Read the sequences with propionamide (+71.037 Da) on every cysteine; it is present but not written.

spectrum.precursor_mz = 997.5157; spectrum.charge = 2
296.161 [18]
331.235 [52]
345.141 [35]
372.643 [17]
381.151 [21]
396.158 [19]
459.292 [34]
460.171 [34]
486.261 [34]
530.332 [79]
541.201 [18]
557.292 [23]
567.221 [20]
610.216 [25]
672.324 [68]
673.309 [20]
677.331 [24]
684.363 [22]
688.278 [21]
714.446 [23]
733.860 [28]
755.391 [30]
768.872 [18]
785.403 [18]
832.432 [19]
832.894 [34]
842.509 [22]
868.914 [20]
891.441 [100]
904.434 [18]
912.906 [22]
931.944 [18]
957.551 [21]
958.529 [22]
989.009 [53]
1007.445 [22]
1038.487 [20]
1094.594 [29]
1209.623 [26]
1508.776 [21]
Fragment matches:
y3+ 331.235
y4+ 459.292
y5+ 530.332
y7+ 714.446
y8+ 842.509
y9+ 957.551
y10+ 1094.594
y11+ 1209.623
y14+ 1508.776
y17++ 891.441
b5+ 486.261
b6+ 557.292
b7+ 672.324
b8+ 785.403
prec-NH3++ 989.009
int TGDA 345.141
int HDQ 381.151
Peptide: VITGDADIDHDQALAQAIK (high)
Explained intensity: 56%
Bond coverage: 12 of 18
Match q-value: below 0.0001
Taxon: Homo sapiens
Measured neutral mass: 1993.017 Da
Peptide ends: one end was not made by the enzyme

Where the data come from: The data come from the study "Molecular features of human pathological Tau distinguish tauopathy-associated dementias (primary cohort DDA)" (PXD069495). The sample under study is from Homo sapiens. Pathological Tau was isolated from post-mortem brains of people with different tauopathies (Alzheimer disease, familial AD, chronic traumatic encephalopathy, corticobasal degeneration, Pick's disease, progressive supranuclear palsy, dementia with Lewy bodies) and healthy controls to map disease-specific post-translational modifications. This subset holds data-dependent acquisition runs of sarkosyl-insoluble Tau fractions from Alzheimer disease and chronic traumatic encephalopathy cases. Recorded for this sample: material: cerebral cortex; clinical group: Alzheimer disease; extract: sarkosyl-insoluble fraction. Proteolysis: trypsin. Recorded on timsTOF Pro.